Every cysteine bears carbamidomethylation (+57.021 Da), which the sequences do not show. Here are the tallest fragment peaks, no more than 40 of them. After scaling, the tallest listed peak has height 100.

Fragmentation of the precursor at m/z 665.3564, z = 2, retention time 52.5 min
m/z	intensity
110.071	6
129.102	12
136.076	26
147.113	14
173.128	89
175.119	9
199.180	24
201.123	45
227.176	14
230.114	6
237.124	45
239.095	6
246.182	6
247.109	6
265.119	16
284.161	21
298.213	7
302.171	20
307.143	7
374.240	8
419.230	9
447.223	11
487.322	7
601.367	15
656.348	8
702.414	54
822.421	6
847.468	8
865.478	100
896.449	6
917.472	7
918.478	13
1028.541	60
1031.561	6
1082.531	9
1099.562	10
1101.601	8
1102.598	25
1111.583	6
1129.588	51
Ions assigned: y1 at 147.113, y2 at 246.182, y3 at 374.240, y4 at 487.322, y5 at 601.367, y6 at 702.414, y7 at 865.478, y8 at 1028.541, y9 at 1129.588, b2 at 201.123, b3 at 302.171, y1-H2O at 129.102, y7-H2O at 847.468, y9-H2O at 1111.583, b3-H2O at 284.161, b4-H2O at 447.223, a2 at 173.128, precursor-H2O++ at 656.348, internal-TY-CO at 237.124, internal-TY-H2O at 247.109, internal-TY at 265.119, immonium Y at 136.076
Likeliest peptide: SLTYYTNLQVK
How sure: 0.99
Mods: none
Theoretical neutral mass: 1328.6976 Da
Mass error: +0.5 ppm
Intensity explained: 78%
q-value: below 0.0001
Protein match: Mechanosensitive cation channel TMEM63A (TMEM63A, O94886)
Residues: 282-292
Taxon: Homo sapiens

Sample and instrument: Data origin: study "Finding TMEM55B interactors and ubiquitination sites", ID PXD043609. The sample analysed here came from Homo sapiens. Recorded for this sample: strain: U2OS; material: cells; genotype: overexpression of TMEM55B-GFP; extract: GFP immunoprecipitation, gel bands. The enzyme used for digestion was trypsin. Instrument and fragmentation method: Orbitrap Fusion Lumos, HCD.